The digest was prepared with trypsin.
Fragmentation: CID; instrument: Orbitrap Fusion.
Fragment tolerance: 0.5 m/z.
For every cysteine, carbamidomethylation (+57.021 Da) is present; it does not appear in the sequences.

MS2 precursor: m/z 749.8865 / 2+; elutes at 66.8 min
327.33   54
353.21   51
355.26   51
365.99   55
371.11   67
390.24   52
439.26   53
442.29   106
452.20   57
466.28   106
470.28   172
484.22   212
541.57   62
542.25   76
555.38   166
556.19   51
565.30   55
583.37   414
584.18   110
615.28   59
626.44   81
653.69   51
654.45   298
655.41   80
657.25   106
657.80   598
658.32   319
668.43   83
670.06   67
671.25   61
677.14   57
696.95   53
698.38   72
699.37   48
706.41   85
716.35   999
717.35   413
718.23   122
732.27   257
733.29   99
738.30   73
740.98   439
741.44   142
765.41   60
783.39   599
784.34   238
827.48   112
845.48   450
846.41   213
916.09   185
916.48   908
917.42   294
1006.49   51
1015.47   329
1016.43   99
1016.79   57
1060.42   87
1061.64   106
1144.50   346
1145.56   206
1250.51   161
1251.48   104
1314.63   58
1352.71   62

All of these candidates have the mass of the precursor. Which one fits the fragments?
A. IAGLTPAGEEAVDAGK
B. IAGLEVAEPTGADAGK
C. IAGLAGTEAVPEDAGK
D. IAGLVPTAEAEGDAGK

Choice B, IAGLEVAEPTGADAGK. Totals of matched b and y ions: 6 for A, 14 for B, 9 for C and 6 for D.

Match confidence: confident
Ions assigned:
a4: 327.33
b4: 355.26
y4: 390.24
b5-H2O: 466.28
b5: 484.22
a6: 555.38
b6-H2O: 565.30
b6: 583.37
b6+i: 584.18
a7: 626.44
b7: 654.45
b7+i: 655.41
y14(2+): 657.80
y8-H2O: 698.38
y8: 716.35
y8+i: 717.35
parent-H2O(2+): 740.98
b8-H2O: 765.41
b8: 783.39
b8+i: 784.34
y9: 845.48
y9+i: 846.41
y10: 916.48
y10+i: 917.42
y11: 1015.47
y11+i: 1016.43
y12: 1144.50
y12+i: 1145.56
y14: 1314.63
b15: 1352.71